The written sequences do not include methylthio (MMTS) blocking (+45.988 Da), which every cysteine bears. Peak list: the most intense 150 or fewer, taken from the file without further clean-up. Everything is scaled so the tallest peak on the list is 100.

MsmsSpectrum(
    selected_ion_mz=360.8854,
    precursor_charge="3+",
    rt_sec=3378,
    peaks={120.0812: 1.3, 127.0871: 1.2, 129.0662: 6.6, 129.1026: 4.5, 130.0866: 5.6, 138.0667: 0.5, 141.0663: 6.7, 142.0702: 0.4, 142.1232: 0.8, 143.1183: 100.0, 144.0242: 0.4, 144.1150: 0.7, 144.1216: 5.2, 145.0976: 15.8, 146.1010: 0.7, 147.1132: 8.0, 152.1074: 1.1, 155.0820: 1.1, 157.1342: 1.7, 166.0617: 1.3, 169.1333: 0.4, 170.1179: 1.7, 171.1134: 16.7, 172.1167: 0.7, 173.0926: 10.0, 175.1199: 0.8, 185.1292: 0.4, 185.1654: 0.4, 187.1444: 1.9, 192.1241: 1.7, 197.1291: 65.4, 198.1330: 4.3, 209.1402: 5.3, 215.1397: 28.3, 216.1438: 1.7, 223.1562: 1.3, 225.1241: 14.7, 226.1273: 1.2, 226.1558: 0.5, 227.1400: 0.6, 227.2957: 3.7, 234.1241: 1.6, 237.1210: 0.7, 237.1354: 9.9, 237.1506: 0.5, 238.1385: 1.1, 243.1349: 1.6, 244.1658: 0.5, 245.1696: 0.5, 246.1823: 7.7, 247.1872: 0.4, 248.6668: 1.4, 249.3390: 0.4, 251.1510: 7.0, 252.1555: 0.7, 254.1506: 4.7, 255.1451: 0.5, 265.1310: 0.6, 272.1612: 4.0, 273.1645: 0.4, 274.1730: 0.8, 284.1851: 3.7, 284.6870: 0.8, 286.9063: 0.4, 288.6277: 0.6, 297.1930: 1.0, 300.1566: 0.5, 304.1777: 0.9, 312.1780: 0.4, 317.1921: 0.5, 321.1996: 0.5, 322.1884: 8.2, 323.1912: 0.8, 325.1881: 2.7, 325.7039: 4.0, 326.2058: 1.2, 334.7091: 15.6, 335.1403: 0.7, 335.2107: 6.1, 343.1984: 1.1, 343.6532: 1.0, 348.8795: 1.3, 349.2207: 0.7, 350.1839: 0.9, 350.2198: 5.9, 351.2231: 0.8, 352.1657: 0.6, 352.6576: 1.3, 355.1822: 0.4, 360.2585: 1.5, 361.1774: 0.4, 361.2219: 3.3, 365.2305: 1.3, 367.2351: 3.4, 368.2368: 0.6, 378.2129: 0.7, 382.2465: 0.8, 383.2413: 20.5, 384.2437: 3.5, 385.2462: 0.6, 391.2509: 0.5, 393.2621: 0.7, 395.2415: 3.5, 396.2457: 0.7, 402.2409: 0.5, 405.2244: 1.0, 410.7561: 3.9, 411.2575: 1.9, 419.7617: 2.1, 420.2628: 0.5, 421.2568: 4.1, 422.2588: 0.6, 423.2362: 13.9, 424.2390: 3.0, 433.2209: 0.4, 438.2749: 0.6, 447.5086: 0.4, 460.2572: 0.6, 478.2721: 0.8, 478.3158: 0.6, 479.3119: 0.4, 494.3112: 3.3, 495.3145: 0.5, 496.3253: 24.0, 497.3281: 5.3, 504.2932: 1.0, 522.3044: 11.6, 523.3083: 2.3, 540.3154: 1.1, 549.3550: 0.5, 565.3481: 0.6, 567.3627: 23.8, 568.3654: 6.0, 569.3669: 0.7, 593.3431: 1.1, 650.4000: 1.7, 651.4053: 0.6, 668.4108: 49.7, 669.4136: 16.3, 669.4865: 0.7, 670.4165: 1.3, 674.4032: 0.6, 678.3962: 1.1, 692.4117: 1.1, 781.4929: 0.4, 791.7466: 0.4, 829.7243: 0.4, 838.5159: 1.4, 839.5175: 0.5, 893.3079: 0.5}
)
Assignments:
147.1132: y1
246.1823: y2
383.2413: y3
192.1241: y3(2+)
496.3253: y4
248.6668: y4(2+)
567.3627: y5
284.1851: y5(2+)
668.4108: y6
334.7091: y6(2+)
781.4929: y7
391.2509: y7(2+)
838.5159: y8
419.7617: y8(2+)
243.1349: b2
300.1566: b3
129.1026: y1-H2O
130.0866: y1-NH3
365.2305: y3-H2O
478.3158: y4-H2O
650.4000: y6-H2O
325.7039: y6-H2O(2+)
382.2465: y7-H2O(2+)
410.7561: y8-H2O(2+)
225.1241: b2-H2O
215.1397: a2
272.1612: a3
322.1884: AIH internal
343.1984: GITA internal
350.2198: IHV internal
385.2462: LGIT internal
421.2568: AIHV internal
423.2362: TAIH internal
216.1438: a2 iso1
226.1273: b2-H2O iso1
247.1872: y2 iso1
273.1645: a3 iso1
284.6870: y5(2+) iso1
323.1912: AIH internal iso1
326.2058: y6-H2O(2+) iso1
335.2107: y6(2+) iso1
351.2231: IHV internal iso1
384.2437: y3 iso1
411.2575: y8-H2O(2+) iso1
420.2628: y8(2+) iso1
422.2588: AIHV internal iso1
424.2390: TAIH internal iso1
497.3281: y4 iso1
568.3654: y5 iso1
569.3669: y5 iso2
651.4053: y6-H2O iso1
669.4136: y6 iso1
670.4165: y6 iso2
839.5175: y8 iso1
Sequences that fit:
1) ELGITAIHVK 99%
PTMs: none; Error: +0.4 ppm; Backbone bonds with an ion: 8 of 9; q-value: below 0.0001; Observed mass: 1079.634 Da; Order not shown by the fragments: E1-L2

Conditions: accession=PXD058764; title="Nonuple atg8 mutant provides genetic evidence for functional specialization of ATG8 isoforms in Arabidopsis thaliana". The sample was obtained from Arabidopsis thaliana. Experimental condition: strain: Col-0; material: seedlings, 7-day-old; extract: streptavidin pull-down of biotinylated proteins, on-bead trypsin digest. Protease for the digest: trypsin. Acquisition: HCD on Orbitrap Exploris 480.